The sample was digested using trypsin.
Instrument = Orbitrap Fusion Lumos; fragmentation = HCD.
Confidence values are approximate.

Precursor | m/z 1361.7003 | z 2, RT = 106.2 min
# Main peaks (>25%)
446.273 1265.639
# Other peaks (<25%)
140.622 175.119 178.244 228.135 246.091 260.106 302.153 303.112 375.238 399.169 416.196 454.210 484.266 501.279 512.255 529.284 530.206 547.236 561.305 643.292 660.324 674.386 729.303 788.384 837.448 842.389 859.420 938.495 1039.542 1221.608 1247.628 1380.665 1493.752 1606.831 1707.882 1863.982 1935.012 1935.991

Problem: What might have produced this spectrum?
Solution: INMGLMQAGVTIIDPETTYIDATVR, very high, 99%

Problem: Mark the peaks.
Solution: y1 175.119 | b2 228.135 | int NM 246.091 | int MQ 260.106 | int MGL 302.153 | int NMG 303.112 | y3 375.238 | b4-NH3 399.169 | b4 416.196 | y4 446.273 | b5-NH3 512.255 | b5 529.284 | y5 561.305 | b6-NH3 643.292 | b6 660.324 | y6 674.386 | b7 788.384 | y7 837.448 | b8-NH3 842.389 | b8 859.420 | y8 938.495 | y9 1039.542 | y11-H2O 1247.628 | y11 1265.639 | y12 1380.665 | y13 1493.752 | y14 1606.831 | y15 1707.882 | y17 1863.982 | y18 1935.012

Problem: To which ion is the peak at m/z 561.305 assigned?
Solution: The ion y5 gives the peak at m/z 561.305; it corresponds to the last 5 residues (DATVR), charge 1+.

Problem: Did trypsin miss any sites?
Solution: Zero.

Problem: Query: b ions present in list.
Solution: b2, b4, b5, b6, b7 and b8.

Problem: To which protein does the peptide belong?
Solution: Bifunctional protein GlmU (glmU, Q2RMC5), residues 243 to 267 (not unique: other genes encoding it, 1).